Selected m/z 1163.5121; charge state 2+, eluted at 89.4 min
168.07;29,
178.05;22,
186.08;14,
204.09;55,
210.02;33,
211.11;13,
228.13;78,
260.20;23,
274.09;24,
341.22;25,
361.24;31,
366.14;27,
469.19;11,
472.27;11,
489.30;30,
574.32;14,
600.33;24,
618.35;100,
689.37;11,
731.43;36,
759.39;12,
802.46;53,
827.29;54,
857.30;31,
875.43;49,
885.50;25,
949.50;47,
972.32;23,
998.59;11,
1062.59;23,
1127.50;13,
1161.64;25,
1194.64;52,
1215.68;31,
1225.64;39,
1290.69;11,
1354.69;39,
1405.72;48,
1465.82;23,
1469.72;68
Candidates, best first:
1. VQLSNDFDEYIM[Oxidation]AIEQTIK with an iron(III) ion in place of three protons (+52.911 Da) (unlocalised) (highly likely, 90%)
Protein: Complement C3 (C3, P01024)
Matched peaks: 211.11 -> b2-NH3, 228.13 -> b2, 260.20 -> y2, 341.22 -> b3, 361.24 -> y3, 472.27 -> y4-NH3, 489.30 -> y4, 600.33 -> y5-H2O, 618.35 -> y5, 731.43 -> y6, 802.46 -> y7, 857.30 -> b7, 885.50 -> y8-CH4SO, 949.50 -> y8, 972.32 -> b8, 998.59 -> y9-CH4SO, 1062.59 -> y9, 1225.64 -> y10, 1290.69 -> y11-CH4SO, 1354.69 -> y11, 1405.72 -> y12-CH4SO, 1469.72 -> y12

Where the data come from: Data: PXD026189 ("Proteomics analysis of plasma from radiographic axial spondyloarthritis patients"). Source organism: Homo sapiens. Recorded for this sample: material: depleted plasma; treatment: adalimumab; clinical group: axial spondyloarthritis, non-responder. Digested with trypsin. Instrument | Q Exactive HF.